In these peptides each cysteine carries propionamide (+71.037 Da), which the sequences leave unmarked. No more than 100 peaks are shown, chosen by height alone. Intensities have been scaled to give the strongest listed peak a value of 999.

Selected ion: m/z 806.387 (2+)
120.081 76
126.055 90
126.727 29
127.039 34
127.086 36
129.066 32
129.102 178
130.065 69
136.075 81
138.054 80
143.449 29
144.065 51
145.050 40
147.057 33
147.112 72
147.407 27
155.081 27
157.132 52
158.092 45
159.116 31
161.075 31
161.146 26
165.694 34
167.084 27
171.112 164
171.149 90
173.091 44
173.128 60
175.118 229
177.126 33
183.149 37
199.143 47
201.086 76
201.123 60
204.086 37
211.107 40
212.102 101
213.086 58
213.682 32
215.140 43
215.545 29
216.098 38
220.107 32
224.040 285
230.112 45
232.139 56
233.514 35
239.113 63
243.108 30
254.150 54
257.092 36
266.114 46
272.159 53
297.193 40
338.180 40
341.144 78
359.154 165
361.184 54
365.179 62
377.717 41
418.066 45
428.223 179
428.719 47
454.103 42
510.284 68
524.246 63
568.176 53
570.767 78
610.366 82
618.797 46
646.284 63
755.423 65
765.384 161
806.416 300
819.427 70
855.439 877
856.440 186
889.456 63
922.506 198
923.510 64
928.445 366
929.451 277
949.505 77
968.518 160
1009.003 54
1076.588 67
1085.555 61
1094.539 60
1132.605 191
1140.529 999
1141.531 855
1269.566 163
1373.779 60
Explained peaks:
ion	m/z
Y immonium	136.08
y1-NH3	158.09
b2	171.11
y1	175.12
int GTA-H2O	212.10
int GTA	230.11
y2	232.14
b3-H2O	254.15
b3	272.16
int GTAE	359.15
y3	361.18
y4	524.25
y10²⁺	570.77
y7	765.38
y8	928.45
y8 iso1	929.45
y10	1140.53
y10 iso1	1141.53
y11	1269.57
Leading candidate: IGTAEPDYGALYEGR, high, 99%
Modified residues: none; Monoisotopic mass: 1610.7577 Da; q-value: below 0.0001; Protein: 1-phosphatidylinositol 4,5-bisphosphate phosphodiesterase gamma-1 (PLCG1, P19174); Protein's organism: Homo sapiens; Precursor neutral mass: 1610.759 Da

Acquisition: organism=Homo sapiens. The digest was prepared with trypsin. Instrument = Q Exactive HF; fragmentation = HCD.